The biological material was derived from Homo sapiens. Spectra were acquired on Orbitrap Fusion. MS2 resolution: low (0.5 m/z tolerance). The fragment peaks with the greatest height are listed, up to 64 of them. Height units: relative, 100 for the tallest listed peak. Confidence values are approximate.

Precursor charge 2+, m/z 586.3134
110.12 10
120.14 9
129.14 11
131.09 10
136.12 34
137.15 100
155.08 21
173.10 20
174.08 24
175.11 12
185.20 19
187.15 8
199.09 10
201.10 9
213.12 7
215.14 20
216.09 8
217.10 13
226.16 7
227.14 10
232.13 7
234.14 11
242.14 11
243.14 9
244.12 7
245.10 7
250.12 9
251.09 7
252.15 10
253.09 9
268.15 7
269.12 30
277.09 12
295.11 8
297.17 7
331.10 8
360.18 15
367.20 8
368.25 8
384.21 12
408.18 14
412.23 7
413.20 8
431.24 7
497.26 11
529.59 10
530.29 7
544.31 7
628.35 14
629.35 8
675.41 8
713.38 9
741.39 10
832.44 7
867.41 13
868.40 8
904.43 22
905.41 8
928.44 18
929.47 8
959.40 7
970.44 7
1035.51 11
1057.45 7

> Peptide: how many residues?
9 amino acid residues.

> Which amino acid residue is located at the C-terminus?
The residue is lysine (K).

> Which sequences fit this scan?
K[Label:13C(6)15N(2)]MYLMLDNK[Label:13C(6)15N(2)]
How sure: near certain
Close rivals: none

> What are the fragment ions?
Y immonium	136.12
y1-H2O	137.15
y1	155.08
b2-H2O	250.12
y2-NH3	252.15
b2	268.15
y2	269.12
y3-NH3	367.20
y3	384.21
b3-H2O	413.20
b3	431.24
y4	497.26
b4	544.31
y5	628.35
b5	675.41
y6	741.39
y7	904.43
y7+i	905.41
y8	1035.51

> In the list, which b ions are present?
b2, b3, b4 and b5.

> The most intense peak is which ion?
What appears at m/z 137.15 is y1-H2O, namely the last residue (K), charge 1+ after loss of water.